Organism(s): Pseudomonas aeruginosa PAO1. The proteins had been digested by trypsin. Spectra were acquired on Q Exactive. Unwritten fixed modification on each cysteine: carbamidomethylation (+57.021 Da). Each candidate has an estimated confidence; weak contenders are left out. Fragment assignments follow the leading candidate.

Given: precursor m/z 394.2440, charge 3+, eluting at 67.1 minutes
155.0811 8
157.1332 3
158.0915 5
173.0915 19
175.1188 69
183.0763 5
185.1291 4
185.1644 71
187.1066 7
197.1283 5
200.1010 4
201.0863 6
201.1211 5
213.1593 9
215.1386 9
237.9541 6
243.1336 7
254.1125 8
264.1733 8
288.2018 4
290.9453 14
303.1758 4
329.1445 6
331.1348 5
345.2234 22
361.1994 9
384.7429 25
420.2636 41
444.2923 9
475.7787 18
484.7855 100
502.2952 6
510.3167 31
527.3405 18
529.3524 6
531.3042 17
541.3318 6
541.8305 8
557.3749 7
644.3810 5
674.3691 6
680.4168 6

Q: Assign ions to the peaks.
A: 175.1188 [y1], 527.3405 [y4], 264.1733 [y4^2], 384.7429 [y7^2], 420.2636 [y8^2], 484.7855 [y9^2], 541.3318 [y10^2], 213.1593 [b2], 158.0915 [y1-17], 510.3167 [y4-17], 680.4168 [y6-17], 475.7787 [y9-18^2], 185.1644 [a2], 173.0915 [EA-28 internal], 183.0763 [EA-18 internal], 197.1283 [PV internal], 200.1010 [AAG internal], 201.0863 [EA internal], 215.1386 [IE-28 internal], 243.1336 [IE internal], 329.1445 [EAAG internal], 541.8305 [y10^2+i]

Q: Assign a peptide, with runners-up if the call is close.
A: VIEAAGLPVRR, probability 0.99

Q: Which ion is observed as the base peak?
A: Ion: y9^2. m/z: 484.7855. Corresponds to the last 9 residues (EAAGLPVRR), charge 2+.

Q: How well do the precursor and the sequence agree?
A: The m/z calculates to 394.2435, so the error is +1.2 ppm.

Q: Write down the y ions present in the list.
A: y1, y4, y7, y8, y9 and y10.

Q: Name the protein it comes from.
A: Carbamoyl phosphate synthase large chain (carB, P38100), residues 979 to 989.